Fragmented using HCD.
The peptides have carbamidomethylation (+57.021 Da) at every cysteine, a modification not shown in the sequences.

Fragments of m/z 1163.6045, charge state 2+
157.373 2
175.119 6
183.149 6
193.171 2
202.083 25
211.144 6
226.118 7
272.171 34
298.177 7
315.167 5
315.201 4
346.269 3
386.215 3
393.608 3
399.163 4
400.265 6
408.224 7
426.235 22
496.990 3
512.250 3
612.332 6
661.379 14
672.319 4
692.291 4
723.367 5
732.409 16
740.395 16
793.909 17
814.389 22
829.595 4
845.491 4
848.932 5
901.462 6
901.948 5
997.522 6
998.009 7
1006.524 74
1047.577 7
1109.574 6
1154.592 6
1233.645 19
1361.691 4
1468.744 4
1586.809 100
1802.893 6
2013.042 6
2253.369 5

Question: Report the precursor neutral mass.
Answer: The neutral mass is 2325.194 Da, from (m/z − 1.00728) × 2.

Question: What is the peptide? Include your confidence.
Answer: SNIPLSQPQQGEAMLANFKPR
Conf.: 0.99

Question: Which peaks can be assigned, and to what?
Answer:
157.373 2 unassigned
175.119 6 y1
183.149 6 internal IP-CO
193.171 2 unassigned
202.083 25 b2
211.144 6 internal IP
226.118 7 internal QP
272.171 34 y2
298.177 7 internal PLS
315.167 5 b3
315.201 4 unassigned
346.269 3 unassigned
386.215 3 unassigned
393.608 3 unassigned
399.163 4 unassigned
400.265 6 y3
408.224 7 unassigned
426.235 22 internal PLSQ
496.990 3 unassigned
512.250 3 unassigned
612.332 6 b6
661.379 14 y5
672.319 4 unassigned
692.291 4 unassigned
723.367 5 b7-NH3
732.409 16 y6
740.395 16 b7
793.909 17 y14^2
814.389 22 unassigned
829.595 4 unassigned
845.491 4 y7
848.932 5 y15-H2O^2
901.462 6 y16^2
901.948 5 unassigned
997.522 6 y18-H2O^2
998.009 7 y18-NH3^2
1006.524 74 y18^2
1047.577 7 y9
1109.574 6 unassigned
1154.592 6 precursor-H2O^2
1233.645 19 y11
1361.691 4 y12
1468.744 4 unassigned
1586.809 100 y14
1802.893 6 unassigned
2013.042 6 unassigned
2253.369 5 unassigned

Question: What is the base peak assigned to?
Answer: Ion: y14. m/z: 1586.809. Corresponds to the last 14 residues (PQQGEAMLANFKPR), charge 1+.